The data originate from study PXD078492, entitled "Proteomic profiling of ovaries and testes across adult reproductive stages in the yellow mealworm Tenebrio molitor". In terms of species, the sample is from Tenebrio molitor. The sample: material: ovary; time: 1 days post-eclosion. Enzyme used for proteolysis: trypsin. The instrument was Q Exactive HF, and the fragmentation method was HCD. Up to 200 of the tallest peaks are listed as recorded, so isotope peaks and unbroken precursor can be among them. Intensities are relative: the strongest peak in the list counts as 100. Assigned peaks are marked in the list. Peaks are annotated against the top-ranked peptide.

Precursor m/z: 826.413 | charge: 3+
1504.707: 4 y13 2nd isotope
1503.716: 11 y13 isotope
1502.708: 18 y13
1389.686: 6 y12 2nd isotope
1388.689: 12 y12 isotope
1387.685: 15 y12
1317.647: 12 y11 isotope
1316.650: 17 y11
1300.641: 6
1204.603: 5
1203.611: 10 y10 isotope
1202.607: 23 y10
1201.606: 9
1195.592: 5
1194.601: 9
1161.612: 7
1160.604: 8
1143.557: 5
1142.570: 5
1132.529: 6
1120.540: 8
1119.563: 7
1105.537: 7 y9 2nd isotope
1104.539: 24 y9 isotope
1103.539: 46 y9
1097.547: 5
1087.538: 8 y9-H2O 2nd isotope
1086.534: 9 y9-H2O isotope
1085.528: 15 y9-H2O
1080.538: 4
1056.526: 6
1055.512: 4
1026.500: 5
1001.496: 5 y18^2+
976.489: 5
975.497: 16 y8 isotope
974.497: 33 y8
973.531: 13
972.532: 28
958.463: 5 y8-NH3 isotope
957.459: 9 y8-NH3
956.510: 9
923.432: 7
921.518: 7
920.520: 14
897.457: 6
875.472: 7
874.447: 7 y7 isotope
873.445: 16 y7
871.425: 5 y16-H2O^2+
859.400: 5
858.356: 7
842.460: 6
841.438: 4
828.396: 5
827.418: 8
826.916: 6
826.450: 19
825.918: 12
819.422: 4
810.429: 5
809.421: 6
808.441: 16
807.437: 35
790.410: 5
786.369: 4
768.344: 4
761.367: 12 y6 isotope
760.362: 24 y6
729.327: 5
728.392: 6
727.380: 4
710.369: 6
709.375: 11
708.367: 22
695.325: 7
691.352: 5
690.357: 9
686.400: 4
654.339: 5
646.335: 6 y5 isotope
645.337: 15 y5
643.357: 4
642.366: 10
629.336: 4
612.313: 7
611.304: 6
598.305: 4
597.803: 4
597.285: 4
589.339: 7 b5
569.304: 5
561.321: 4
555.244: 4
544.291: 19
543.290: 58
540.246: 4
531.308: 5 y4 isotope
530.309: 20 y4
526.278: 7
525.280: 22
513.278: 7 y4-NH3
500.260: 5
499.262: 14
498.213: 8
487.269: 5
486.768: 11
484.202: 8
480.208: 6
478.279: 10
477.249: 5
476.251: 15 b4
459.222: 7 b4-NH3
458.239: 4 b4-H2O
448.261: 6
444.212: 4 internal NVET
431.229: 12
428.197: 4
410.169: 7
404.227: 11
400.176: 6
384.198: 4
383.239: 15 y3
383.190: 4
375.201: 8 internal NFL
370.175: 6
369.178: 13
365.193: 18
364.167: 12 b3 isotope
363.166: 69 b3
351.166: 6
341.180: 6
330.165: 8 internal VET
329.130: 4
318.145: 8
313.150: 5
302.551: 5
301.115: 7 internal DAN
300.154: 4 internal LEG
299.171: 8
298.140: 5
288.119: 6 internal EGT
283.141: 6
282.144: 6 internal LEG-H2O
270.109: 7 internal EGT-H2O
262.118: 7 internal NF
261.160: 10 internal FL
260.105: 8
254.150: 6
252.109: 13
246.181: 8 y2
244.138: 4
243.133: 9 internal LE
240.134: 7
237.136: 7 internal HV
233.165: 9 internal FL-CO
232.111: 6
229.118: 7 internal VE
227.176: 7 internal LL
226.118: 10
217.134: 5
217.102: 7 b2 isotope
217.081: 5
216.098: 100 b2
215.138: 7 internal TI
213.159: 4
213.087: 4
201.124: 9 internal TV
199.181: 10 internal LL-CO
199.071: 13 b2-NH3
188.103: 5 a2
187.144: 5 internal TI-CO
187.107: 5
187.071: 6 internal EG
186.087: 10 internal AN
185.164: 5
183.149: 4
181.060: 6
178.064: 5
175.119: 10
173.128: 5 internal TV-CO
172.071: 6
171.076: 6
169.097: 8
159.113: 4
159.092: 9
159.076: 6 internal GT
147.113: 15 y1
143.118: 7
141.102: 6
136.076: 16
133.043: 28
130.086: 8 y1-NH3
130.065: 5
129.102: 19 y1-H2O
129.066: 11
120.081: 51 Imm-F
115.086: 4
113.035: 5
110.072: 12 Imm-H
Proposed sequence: TNFLLEGTVDANVETIDDFHVK [high]
Modified residues: none; Formula: C110H169N27O38; Calculated mass: 2476.2122 Da; Share of listed intensity explained: 48%; Bonds covered: 17 of 21; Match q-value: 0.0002; Measured neutral mass: 2476.217 Da; Order not shown by the fragments: T1-N2, E6-V9